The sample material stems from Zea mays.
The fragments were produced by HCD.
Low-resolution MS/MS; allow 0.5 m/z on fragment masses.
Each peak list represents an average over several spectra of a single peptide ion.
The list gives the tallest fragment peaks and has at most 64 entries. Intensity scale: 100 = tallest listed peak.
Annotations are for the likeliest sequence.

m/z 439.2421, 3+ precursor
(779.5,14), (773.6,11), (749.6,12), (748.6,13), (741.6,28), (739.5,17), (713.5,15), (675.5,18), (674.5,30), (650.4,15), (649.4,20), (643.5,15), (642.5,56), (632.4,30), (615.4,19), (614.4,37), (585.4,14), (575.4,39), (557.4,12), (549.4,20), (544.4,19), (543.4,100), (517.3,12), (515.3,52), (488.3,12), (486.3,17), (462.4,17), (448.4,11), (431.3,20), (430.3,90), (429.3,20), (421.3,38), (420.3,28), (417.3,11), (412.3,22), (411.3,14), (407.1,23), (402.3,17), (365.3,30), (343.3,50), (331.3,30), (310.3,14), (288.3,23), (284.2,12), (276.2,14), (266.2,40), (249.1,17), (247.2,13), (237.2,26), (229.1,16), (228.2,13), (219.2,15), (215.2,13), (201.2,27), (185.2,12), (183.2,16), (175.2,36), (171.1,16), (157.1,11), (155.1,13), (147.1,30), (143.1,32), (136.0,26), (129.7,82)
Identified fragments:
mz,ion
147.1,y1
310.3,y2
575.4,y4
674.5,y5
773.6,y6
228.2,b2
343.3,b3
430.3,b4
543.4,b5
642.5,b6
741.6,b7
585.4,b10^2
420.3,y3-18
557.4,y4-18
412.3,b4-18
402.3,a4
431.3,b4 13C
544.4,b5 13C
643.5,b6 13C
Top hit: RADSLVVHQYK
Estimated confidence: 99%
Could also be: none
Calculated mass: 1314.7044 Da
Intensity explained: 38%
Residues whose order the peaks leave open: R1-A2, H8-Q9